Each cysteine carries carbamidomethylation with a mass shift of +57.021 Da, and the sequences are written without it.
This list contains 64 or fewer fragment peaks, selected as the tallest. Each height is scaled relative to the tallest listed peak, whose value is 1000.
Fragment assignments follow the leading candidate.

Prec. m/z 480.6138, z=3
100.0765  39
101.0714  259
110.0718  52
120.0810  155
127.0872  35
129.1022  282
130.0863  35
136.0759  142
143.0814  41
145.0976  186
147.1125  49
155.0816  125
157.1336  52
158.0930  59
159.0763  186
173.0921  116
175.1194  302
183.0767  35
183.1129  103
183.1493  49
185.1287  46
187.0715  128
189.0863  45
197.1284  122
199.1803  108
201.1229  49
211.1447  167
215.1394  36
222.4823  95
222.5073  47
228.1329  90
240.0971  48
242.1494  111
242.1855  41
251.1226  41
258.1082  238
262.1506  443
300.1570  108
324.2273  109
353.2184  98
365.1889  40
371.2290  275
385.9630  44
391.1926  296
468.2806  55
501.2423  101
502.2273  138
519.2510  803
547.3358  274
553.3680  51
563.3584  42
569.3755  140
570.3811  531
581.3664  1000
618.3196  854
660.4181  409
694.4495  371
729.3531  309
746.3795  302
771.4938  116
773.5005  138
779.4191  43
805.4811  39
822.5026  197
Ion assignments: 175.1194 (y1 +R), 262.1506 (y2 +S), 391.1926 (y3 +E), 519.2510 (y4 +Q), 618.3196 (y5 +V), 746.3795 (y6 +Q), 242.1855 (b2 +KL), 371.2290 (b3 +E), 468.2806 (b4 +P), 581.3664 (b5 +L), 694.4495 (b6 +L), 822.5026 (b7 +Q), 158.0930 (y1-NH3), 501.2423 (y4-H2O), 502.2273 (y4-NH3), 251.1226 (y4-H2O(2+)), 729.3531 (y6-NH3), 353.2184 (b3-H2O), 563.3584 (b5-H2O), 805.4811 (b7-NH3), 553.3680 (a5), 183.1493 (int. PL-CO), 211.1447 (int. PL), 228.1329 (int. QV), 240.0971 (int. QE-H2O), 242.1494 (int. LQ), 258.1082 (int. QE), 324.2273 (int. PLL), 101.0714 (imm. Q)
Proposed sequence: KLEPLLQVQESR (prob. 0.99)
Modified residues: none | Molecular formula: C63H110N18O20 | Theoretical neutral mass: 1438.8144 Da | Error: +3.6 ppm | Matched intensity: 62% | Bond coverage: 10 of 11 | Neutral mass: 1438.820 Da | Order not fixed by the main ion series: K1-L2

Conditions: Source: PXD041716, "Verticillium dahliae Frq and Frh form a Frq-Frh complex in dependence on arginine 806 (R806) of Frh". Biological source: Verticillium dahliae JR2. The digest was prepared with trypsin. The instrument was Q Exactive HF. Charge deconvolution was applied to those fragments whose charge was readable.